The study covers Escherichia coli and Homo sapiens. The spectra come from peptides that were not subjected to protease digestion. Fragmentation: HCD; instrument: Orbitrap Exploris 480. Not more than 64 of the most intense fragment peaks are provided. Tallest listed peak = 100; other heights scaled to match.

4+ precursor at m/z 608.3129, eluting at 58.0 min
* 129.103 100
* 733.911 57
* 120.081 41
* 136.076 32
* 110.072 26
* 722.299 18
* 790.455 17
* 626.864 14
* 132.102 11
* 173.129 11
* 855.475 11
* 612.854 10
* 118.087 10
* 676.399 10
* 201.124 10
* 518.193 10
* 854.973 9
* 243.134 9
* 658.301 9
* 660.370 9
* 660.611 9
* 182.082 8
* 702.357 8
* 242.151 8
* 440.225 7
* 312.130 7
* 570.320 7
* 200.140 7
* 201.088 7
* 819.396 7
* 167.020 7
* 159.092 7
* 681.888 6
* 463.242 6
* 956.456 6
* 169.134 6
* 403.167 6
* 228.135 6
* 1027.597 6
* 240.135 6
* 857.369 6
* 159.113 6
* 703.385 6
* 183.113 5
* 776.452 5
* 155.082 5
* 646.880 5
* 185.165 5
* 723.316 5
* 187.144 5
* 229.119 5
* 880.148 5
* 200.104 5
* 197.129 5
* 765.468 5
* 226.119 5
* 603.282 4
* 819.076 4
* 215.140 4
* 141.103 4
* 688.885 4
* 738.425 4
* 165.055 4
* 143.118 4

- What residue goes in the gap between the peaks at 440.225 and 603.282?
  Gap: 163.057 | Match: tyrosine (Y) | Residue mass: 163.063

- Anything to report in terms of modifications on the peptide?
  Yes. Reportable: oxidation on M19.

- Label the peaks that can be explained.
  immonium H at 110.072, y1 at 118.087, immonium Y at 136.076, b3 at 312.130, int(PGTM[Oxidation]) at 403.167, b4 at 440.225, int(PGTM[Oxidation]D) at 518.193, b10^2 at 570.320, b5 at 603.282, b11^2 at 626.864, y7-CH4SO at 658.301, b12^2 at 676.399, b6 at 702.357, y7 at 722.299, b13^2 at 733.911, b14^2 at 790.455, b15^2 at 854.973, b15^2 13C at 855.475

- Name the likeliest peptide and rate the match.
  SSHKYVPRAILVDLEPGTM[Oxidation]DSV
Match confidence: 98%

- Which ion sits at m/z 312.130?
  m/z 312.130 is b3: the first 3 residues (SSH), charge 1+.

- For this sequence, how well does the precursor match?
  We calculate m/z 608.3138, so the error is -1.5 ppm.

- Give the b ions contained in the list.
  b3, b4, b5, b6, b10, b11, b12, b13, b14 and b15.